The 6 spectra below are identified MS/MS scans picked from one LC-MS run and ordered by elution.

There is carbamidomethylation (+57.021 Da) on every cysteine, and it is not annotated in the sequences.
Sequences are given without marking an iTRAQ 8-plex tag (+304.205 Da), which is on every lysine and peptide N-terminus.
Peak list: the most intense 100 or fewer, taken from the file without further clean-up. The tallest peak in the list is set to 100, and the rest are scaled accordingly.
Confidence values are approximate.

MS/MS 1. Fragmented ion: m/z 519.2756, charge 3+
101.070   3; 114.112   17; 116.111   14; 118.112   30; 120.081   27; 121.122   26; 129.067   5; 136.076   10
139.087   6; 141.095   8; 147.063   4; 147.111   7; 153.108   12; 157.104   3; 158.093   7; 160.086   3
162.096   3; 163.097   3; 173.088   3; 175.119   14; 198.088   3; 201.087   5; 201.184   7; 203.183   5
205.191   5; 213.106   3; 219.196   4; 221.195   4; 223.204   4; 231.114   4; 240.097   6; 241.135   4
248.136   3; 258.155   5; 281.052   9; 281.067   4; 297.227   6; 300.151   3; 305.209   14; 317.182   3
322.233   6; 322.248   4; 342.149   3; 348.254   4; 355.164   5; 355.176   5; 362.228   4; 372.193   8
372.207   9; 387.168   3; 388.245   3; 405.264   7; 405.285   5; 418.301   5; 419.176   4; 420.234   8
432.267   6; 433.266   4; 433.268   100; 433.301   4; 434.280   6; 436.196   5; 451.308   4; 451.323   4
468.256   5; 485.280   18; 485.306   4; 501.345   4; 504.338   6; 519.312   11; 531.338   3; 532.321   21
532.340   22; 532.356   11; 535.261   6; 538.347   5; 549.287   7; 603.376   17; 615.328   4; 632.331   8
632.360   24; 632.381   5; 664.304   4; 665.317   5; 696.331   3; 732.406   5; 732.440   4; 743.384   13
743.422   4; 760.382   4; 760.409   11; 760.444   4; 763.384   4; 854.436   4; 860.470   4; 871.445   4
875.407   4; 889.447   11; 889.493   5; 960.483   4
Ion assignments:
175.119  y1 +R
436.196  y3 +NM[+15.9949]
549.287  y4 +L
433.268  b1 +Q
532.340  b2 +V
603.376  b3 +A
732.406  b4 +E
860.470  b5 +Q
158.093  y1-NH3
258.155  y2-CH4SO
419.176  y3-NH3
485.280  y4-CH4SO
760.409  y6-CH4SO
889.447  y7-CH4SO
960.483  y8-CH4SO
504.338  a2
101.070  imm(Q)
114.112  reporter ion
116.111  reporter ion
118.112  reporter ion
121.122  reporter ion
Putative peptide: QVAEQFLNM[+15.9949]R (prob. 0.99)

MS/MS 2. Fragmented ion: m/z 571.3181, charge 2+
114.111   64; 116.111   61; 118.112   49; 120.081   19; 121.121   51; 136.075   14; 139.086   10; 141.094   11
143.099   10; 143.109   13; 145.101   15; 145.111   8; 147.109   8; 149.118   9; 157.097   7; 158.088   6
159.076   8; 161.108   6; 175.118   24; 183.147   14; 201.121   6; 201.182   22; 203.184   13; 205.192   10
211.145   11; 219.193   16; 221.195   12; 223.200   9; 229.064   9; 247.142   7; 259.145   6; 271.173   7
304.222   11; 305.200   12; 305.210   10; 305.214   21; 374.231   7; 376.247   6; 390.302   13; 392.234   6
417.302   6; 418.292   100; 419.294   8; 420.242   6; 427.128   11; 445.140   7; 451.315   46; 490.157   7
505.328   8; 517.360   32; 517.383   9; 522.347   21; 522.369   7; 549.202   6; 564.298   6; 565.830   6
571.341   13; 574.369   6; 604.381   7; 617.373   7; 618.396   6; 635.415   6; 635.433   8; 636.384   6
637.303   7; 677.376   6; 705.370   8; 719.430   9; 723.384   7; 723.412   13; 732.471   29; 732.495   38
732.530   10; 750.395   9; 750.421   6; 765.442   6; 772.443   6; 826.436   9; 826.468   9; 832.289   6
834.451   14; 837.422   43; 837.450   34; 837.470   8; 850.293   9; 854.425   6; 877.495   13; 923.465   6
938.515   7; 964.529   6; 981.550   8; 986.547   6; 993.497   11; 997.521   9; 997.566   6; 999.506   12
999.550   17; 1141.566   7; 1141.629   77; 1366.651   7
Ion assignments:
175.118  y1 +R
637.303  y5
750.395  y6 +L
392.234  b1 +S
505.328  b2 +L
723.412  b4 +MS
854.425  b5 +M
271.173  y2-NH3
826.436  a5
1141.629  precursor
305.210  intact tag
114.111  reporter ion
116.111  reporter ion
118.112  reporter ion
121.121  reporter ion
Putative peptide: SLMSMIR (prob. 0.90)

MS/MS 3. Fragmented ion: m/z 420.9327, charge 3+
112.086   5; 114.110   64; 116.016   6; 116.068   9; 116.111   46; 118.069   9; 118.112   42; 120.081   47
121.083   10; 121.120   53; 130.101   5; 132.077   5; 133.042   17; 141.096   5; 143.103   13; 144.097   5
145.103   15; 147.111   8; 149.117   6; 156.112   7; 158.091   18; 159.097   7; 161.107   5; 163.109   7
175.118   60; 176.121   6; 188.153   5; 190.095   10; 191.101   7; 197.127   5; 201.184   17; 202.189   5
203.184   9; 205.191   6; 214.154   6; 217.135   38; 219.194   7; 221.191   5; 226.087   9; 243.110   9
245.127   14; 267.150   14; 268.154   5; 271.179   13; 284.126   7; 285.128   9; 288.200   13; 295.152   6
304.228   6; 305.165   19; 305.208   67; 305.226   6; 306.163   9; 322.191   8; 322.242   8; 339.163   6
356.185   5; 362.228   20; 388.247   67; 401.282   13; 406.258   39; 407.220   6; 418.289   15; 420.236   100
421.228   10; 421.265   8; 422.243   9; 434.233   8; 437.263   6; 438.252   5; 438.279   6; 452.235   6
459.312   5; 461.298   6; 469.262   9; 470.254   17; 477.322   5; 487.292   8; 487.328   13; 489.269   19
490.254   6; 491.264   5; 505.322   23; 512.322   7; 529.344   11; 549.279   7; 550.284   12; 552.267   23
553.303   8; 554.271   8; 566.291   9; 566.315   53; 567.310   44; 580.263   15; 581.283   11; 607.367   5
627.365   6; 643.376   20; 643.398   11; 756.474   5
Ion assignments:
175.118  y1 +R
288.200  y2 +L
401.282  y3 +I
529.344  y4 +Q
643.398  y5 +N
322.191  y5 2+
756.474  y6 +L
406.258  b1 +T
505.322  b2 +V
158.091  y1-NH3
271.179  y2-NH3
512.322  y4-NH3
487.328  b2-H2O
112.086  imm(R-NH3)
114.110  reporter ion
116.111  reporter ion
118.112  reporter ion
121.120  reporter ion
176.121  y1 isotope
Putative peptide: TVLNQILR (prob. 0.99)

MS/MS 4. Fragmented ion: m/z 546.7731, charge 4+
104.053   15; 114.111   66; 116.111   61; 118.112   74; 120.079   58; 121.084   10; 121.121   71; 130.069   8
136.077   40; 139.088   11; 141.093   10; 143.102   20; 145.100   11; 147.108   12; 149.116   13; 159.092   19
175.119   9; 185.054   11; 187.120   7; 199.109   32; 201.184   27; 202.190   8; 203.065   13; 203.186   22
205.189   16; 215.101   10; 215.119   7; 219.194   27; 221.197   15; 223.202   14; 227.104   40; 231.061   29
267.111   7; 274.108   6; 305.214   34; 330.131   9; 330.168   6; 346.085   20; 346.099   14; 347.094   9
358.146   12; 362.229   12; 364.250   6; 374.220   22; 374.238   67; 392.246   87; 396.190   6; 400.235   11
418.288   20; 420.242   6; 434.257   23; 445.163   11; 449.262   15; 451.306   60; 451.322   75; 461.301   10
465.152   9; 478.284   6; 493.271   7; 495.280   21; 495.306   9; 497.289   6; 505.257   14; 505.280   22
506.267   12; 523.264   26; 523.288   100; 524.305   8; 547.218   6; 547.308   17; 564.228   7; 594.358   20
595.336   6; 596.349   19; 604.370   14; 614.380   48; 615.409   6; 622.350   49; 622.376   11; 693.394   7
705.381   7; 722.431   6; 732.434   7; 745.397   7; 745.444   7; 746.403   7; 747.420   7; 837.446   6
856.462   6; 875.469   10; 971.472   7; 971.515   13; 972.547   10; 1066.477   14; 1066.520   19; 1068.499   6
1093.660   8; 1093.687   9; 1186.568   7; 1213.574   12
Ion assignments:
451.322  y1 +K
614.380  y2 +Y
971.515  y5 +PEM
392.246  b1 +S
523.288  b2 +M
622.350  b3 +V
1066.520  b7
1213.574  b8 +F
856.462  y4-H2O
505.280  b2-H2O
364.250  a1
495.280  a2
594.358  a3
330.131  internal VDD
358.146  internal PEM
104.053  imm(M)
136.077  imm(Y)
305.214  intact tag
114.111  reporter ion
116.111  reporter ion
118.112  reporter ion
121.121  reporter ion
Putative peptide: SMVVDDDFPEMYK (prob. 0.99)

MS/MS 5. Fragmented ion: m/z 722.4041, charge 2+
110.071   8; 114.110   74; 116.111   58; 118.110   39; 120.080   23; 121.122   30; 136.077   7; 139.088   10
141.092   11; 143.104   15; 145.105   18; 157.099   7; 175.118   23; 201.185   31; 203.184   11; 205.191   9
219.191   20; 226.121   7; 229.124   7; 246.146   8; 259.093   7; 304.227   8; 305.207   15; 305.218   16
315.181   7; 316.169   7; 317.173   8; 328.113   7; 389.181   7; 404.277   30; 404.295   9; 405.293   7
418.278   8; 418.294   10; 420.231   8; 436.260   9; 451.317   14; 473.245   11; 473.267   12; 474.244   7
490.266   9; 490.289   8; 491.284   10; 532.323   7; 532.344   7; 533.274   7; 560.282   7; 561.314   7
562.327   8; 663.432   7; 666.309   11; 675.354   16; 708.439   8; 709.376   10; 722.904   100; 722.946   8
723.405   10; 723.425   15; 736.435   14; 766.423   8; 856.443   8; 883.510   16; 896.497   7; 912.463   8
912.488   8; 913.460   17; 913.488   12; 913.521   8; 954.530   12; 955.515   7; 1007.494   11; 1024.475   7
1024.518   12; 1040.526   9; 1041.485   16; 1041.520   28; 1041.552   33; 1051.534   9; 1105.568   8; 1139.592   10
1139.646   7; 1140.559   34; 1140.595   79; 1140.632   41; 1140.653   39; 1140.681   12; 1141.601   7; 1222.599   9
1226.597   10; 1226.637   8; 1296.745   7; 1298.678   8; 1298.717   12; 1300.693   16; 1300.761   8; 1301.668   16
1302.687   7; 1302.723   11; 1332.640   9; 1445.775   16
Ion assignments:
175.118  y1 +R
490.266  y4 +PFA
561.314  y5 +A
912.463  y8 +GFF
1040.526  y9 +Q
404.277  b1 +V
532.344  b2 +Q
736.435  b4 +GF
883.510  b5 +F
954.530  b6 +A
229.124  y2-NH3
473.245  y4-NH3
114.110  reporter ion
116.111  reporter ion
118.110  reporter ion
121.122  reporter ion
474.244  y4-NH3 isotope
Putative peptide: VQGFFAPFAR (prob. 0.90)

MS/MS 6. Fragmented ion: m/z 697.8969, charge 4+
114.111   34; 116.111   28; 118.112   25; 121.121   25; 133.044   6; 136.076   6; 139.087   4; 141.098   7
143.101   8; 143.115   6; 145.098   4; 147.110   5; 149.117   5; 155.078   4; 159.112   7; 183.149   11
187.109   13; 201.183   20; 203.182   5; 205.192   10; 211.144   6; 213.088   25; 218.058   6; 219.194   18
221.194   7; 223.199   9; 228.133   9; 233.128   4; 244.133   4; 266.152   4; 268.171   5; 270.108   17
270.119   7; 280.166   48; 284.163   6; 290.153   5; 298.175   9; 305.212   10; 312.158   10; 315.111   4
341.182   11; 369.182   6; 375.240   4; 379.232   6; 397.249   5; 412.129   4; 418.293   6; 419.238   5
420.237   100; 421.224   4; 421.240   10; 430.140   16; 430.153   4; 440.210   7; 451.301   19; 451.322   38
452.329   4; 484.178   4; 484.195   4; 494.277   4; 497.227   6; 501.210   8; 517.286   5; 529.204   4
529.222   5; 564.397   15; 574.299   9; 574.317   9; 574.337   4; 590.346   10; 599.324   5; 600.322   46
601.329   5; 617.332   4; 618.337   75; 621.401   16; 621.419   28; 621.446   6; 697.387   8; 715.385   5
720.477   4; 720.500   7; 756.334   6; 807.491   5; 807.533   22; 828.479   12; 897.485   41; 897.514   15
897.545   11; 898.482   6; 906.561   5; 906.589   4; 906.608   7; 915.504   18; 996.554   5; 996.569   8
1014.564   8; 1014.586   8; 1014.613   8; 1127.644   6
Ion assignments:
451.322  y1 +K
564.397  y2 +I
621.419  y3 +G
720.500  y4 +V
807.533  y5 +S
906.589  y6 +V
420.237  b1 +D
517.286  b2 +P
618.337  b3 +T
715.385  b4 +P
828.479  b5 +L
915.504  b6 +S
1014.586  b7 +V
1127.644  b8 +L
600.322  b3-H2O
897.485  b6-H2O
996.569  b7-H2O
590.346  a3
183.149  internal PL-CO
211.144  internal PL
218.058  internal CG
228.133  internal VQ
270.108  internal GPD
280.166  internal PLS-H2O
298.175  internal PLS
315.111  internal CGP
430.140  internal CGPD
440.210  internal PDVQ
133.044  imm(C(cam))
305.212  intact tag
114.111  reporter ion
116.111  reporter ion
118.112  reporter ion
121.121  reporter ion
421.240  b1 isotope
452.329  y1 isotope
601.329  b3-H2O isotope
898.482  b6-H2O isotope
Putative peptide: DPTPLSVLCGPDVQVVSVGIK (prob. 0.99)

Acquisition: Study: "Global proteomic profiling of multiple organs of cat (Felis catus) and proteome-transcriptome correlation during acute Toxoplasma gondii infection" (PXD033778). This sample is of Felis catus origin. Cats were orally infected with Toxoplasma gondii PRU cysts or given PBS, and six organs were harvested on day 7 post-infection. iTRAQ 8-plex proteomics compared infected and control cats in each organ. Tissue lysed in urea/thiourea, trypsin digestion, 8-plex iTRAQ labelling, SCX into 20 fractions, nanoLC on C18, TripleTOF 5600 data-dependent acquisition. The sample: time: 7 days post-infection. The digesting enzyme was trypsin. Instrument: TripleTOF 5600.